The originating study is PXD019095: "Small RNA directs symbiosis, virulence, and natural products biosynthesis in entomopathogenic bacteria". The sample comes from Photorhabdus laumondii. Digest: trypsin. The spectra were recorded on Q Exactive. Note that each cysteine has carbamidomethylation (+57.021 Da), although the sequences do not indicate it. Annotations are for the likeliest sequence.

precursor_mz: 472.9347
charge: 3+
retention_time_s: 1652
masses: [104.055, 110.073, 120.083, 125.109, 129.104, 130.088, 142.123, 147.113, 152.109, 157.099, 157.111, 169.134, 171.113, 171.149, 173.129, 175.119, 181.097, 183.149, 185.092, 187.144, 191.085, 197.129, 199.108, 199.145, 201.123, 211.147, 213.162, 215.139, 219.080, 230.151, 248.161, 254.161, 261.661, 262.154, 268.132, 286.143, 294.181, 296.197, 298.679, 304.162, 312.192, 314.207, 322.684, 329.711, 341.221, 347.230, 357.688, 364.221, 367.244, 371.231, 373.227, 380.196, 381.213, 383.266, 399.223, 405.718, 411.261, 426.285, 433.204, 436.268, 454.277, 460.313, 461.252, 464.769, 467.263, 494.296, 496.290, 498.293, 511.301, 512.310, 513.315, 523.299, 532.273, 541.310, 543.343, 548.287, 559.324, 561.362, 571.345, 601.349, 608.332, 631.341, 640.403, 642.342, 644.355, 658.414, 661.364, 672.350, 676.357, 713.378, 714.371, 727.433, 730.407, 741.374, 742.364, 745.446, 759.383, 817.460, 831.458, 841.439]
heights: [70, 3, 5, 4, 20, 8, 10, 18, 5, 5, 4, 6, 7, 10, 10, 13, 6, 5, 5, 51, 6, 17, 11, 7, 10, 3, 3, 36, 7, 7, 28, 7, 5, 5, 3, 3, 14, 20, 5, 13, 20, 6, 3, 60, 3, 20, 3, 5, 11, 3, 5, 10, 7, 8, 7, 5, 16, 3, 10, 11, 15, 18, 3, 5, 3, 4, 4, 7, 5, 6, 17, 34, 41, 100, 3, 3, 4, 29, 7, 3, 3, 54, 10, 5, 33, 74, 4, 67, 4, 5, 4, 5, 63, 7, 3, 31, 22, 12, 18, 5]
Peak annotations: {"541.310": "b5", "658.414": "y6", "104.055": "Imm-M", "672.350": "b6", "329.711": "y6^2", "523.299": "b5-18", "644.355": "a6", "745.446": "y7", "561.362": "y5", "248.161": "y2", "759.383": "b7", "129.104": "y1-18", "347.230": "y3", "312.192": "int(PTL)", "460.313": "y4", "147.113": "y1", "513.315": "a5", "411.261": "int(PTLV)", "454.277": "b4", "294.181": "int(PTL-18)", "175.119": "b3-18^2", "199.108": "int(PT)", "436.268": "b4-18", "367.244": "b3", "380.196": "b7^2", "173.129": "int(LS-28)", "201.123": "int(LS)", "640.403": "y6-18", "130.088": "y1-17", "399.223": "int(SPTL)", "254.161": "b2", "741.374": "b7-18", "230.151": "y2-18", "171.113": "int(PT-28)", "219.080": "int(SM)", "181.097": "int(PT-18)", "191.085": "int(SM-28)", "512.310": "int(PTLVT)", "185.092": "int(SP)", "183.149": "int(PL-28)", "262.154": "b5-18^2", "364.221": "y7-18^2", "373.227": "y7^2", "157.099": "int(SP-28)", "727.433": "y7-18", "467.263": "parent-17^3", "268.132": "int(SPT-18)", "426.285": "a4", "286.143": "int(SPT)", "213.162": "int(LV)", "211.147": "int(PL)"}
First choice: RPLSSMSPTLVTK
Confidence: 0.99
Competing matches: none found
Modifications: none
Molecular formula: C61H109N17O19S
Monoisotopic mass: 1415.7806 Da
Explained intensity: 64%
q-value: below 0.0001
Protein's organism: Photorhabdus laumondii
Neutral mass: 1415.782 Da
Likely interfering peptide: LTVVVEER, charge 2, m/z 472.78; its peaks: b2 215.139, y2 304.162, b3 314.207, y3 433.204, y4 532.273, y5 631.341, y6 730.407, y7 831.458